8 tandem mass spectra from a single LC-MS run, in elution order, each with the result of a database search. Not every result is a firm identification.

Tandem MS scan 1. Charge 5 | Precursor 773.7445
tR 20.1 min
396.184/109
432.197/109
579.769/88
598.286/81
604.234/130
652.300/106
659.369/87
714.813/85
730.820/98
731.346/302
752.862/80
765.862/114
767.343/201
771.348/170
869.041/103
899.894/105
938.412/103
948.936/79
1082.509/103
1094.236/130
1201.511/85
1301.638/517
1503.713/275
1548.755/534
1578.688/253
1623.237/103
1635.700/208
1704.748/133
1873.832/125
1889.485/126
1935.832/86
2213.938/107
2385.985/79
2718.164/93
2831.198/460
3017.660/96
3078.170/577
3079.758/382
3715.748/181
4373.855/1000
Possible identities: not identified

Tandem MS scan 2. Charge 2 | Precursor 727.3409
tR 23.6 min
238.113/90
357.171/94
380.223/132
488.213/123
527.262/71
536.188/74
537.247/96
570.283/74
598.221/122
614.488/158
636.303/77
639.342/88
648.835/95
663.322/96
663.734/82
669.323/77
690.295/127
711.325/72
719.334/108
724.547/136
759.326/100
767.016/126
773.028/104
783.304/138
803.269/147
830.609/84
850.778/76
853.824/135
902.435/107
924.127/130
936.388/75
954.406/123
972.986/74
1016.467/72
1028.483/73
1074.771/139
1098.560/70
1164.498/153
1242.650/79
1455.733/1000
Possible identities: none found

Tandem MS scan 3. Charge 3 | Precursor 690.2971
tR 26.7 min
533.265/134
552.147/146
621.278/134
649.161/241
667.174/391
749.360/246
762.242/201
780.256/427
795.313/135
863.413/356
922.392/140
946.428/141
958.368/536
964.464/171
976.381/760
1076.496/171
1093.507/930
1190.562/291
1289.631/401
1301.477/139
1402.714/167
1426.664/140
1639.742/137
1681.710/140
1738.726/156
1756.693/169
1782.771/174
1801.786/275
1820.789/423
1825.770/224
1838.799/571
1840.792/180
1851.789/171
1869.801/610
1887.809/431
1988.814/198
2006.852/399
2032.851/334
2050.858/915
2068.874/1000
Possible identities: no peptide assigned

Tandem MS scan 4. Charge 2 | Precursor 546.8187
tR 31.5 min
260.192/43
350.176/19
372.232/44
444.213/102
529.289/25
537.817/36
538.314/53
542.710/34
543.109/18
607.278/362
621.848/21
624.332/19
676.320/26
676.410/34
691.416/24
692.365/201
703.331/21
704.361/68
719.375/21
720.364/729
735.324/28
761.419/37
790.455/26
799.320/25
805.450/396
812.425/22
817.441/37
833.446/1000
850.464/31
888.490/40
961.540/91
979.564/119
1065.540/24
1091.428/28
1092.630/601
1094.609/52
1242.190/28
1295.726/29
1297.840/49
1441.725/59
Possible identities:
* TRADYLIKL 0.55
* TRADYLLKL 0.30
Annotated peaks, assuming the first: 260.192 y2, 444.213 b4, 537.817 precursor-H2O^2+, 538.314 precursor-NH3^2+, 607.278 b5, 692.365 a6, 703.331 b6-NH3, 720.364 b6, 805.450 a7, 833.446 b7, 961.540 b8, 1092.630 precursor

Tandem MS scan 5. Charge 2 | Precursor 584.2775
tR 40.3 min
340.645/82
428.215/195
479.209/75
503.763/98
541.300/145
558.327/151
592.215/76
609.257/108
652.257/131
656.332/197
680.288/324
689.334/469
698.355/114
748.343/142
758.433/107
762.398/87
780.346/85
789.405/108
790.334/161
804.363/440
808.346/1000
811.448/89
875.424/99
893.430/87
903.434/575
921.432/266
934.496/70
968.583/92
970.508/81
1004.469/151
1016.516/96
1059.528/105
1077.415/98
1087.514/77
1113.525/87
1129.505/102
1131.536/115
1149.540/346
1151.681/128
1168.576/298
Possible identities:
* YTVDGFRYF 0.95
PTMs: none; Molecular formula: C57H74N12O15; Cleavages seen: 4 of 8
Annotated peaks: 479.209 b4, 689.334 y5, 804.363 y6, 903.434 y7, 1004.469 y8

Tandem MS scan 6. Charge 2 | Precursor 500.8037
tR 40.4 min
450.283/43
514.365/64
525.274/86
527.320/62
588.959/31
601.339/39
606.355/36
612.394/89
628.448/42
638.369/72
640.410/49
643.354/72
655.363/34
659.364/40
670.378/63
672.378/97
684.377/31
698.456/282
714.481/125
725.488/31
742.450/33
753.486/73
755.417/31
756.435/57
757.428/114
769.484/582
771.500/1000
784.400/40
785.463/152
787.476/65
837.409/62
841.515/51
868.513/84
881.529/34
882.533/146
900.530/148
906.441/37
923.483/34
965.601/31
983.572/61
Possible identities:
* TQGSLRLIL 0.98
PTMs: none; Molecular formula: C44H81N13O13; Cleavages seen: 6 of 8
Annotated peaks: 450.283 y8^2+, 514.365 y4, 643.354 b6, 714.481 y6, 753.486 y7-H2O, 756.435 b7, 771.500 y7, 882.533 y8-NH3
Likely also present: VMAPRTVLL [z=2] - 698.456 y6, 755.417 b7, 769.484 y7, 900.530 y8

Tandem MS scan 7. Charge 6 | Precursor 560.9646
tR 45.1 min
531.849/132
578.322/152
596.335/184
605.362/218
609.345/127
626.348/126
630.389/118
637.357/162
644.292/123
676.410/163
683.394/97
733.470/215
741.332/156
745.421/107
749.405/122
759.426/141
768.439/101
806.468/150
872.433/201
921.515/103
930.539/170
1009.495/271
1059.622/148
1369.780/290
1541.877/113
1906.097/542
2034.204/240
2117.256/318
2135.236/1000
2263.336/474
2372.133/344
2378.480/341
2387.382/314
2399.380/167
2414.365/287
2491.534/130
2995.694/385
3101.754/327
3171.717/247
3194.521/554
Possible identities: unassigned

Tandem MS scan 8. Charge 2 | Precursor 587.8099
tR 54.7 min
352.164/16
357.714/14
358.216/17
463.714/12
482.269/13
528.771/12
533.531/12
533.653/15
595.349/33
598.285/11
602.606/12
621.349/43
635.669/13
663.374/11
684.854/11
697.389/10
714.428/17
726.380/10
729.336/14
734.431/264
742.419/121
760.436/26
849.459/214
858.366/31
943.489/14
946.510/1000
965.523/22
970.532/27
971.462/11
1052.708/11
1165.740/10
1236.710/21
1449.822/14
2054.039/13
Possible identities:
* DIPDIRLFW 0.98
PTMs: none; Molecular formula: C57H83N13O14; Cleavages seen: 6 of 8
Annotated peaks: 352.164 y2, 482.269 int. PDIR, 595.349 int. PDIRL, 621.349 y4, 734.431 y5, 742.419 int. PDIRLF, 849.459 y6, 946.510 y7, 970.532 b8

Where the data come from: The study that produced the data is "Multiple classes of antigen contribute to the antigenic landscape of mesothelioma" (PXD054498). This sample is of Homo sapiens origin. Measurement was carried out with no protease digestion. Source instrument: Bruker Daltonics timsTOF series.